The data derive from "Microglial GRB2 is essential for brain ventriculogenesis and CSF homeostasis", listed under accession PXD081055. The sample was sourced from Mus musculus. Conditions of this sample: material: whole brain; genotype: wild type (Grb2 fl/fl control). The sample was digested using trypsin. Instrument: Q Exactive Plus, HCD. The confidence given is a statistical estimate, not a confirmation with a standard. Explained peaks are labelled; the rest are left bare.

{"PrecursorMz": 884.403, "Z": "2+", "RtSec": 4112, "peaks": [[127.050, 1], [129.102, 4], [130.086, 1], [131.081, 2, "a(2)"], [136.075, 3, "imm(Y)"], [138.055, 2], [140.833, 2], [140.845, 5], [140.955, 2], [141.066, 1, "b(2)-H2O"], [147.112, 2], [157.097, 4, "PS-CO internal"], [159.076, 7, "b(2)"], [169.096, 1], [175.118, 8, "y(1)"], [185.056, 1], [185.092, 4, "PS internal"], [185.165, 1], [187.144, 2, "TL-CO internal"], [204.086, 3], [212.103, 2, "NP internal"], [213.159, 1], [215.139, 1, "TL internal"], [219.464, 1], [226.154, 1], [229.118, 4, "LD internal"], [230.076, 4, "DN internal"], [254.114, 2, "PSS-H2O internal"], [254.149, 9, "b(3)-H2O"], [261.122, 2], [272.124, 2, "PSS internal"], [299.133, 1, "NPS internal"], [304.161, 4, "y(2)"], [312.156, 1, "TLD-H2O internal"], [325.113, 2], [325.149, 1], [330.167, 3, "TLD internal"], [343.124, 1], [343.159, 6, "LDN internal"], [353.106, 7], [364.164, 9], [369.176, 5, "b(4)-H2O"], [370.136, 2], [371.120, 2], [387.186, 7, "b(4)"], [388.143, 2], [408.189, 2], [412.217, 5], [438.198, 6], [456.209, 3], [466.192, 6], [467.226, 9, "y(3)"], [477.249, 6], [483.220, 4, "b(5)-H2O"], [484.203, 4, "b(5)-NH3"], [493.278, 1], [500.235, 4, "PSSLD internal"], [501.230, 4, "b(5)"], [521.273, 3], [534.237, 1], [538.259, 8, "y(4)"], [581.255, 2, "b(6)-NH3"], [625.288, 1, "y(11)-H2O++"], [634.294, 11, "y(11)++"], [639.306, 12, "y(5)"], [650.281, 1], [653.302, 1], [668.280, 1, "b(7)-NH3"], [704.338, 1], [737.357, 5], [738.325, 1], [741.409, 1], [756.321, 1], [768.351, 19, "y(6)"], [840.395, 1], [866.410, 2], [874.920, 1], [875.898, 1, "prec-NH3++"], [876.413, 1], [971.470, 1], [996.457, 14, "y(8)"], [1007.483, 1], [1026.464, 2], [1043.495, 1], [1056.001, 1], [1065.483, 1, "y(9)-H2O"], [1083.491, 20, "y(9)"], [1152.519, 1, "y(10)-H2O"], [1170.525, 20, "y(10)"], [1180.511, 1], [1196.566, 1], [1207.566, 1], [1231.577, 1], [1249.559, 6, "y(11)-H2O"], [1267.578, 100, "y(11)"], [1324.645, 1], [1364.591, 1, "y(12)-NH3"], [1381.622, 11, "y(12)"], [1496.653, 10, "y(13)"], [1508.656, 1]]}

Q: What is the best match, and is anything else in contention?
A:
* GTLDNPSSLDETAYER [almost certain]

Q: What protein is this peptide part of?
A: Frataxin, mitochondrial (Fxn, O35943), residues 79 to 94.